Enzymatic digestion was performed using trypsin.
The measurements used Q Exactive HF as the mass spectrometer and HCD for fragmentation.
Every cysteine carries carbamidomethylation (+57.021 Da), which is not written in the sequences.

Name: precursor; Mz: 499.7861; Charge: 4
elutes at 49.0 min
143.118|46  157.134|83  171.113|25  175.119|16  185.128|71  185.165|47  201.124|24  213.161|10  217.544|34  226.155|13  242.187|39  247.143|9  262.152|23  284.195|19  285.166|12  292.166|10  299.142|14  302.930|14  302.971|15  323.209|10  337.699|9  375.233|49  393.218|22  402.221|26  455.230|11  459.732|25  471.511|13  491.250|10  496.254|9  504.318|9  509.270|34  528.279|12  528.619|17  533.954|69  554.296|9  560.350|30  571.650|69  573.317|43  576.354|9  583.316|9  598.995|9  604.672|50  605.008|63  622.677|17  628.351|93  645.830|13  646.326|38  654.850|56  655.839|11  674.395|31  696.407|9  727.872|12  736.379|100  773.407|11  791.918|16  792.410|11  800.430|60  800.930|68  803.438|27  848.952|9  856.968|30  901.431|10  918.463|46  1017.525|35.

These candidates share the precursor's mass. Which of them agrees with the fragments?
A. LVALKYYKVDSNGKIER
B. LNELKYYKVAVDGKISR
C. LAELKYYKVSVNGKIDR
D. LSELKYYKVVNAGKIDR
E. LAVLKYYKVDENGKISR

E, peptide LAVLKYYKVDENGKISR. Matched b and y ion counts: 18 for A, 5 for B, 4 for C, 3 for D and 24 for E.

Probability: 0.99
Assignments: [(143.12, "int AV-CO"), (157.13, "a2"), (171.11, "int AV"), (175.12, "y1"), (185.13, "b2"), (185.17, "int VL-CO"), (201.12, "int IS"), (213.16, "int VL"), (242.19, "int LK"), (262.15, "y2"), (284.20, "b3"), (292.17, "int KY"), (337.70, "y6++"), (375.23, "y3"), (393.22, "y7-H2O++"), (402.22, "y7++"), (455.23, "int KYY"), (459.73, "y8++"), (471.51, "y16++++"), (491.25, "y12+++"), (504.32, "int VLKY"), (509.27, "y9++"), (533.95, "y13+++"), (554.30, "int YYKV"), (560.35, "y5"), (571.65, "y14+++"), (573.32, "y10++"), (604.67, "y15+++"), (605.01, "y15+++ isotope"), (628.35, "y16+++"), (654.85, "y11++"), (674.40, "y6"), (727.87, "y12-NH3++"), (736.38, "y12++"), (791.92, "y13-NH3++"), (800.43, "y13++"), (800.93, "y13++ isotope"), (803.44, "y7"), (856.97, "y14++"), (901.43, "y8-NH3"), (918.46, "y8"), (1017.53, "y9")]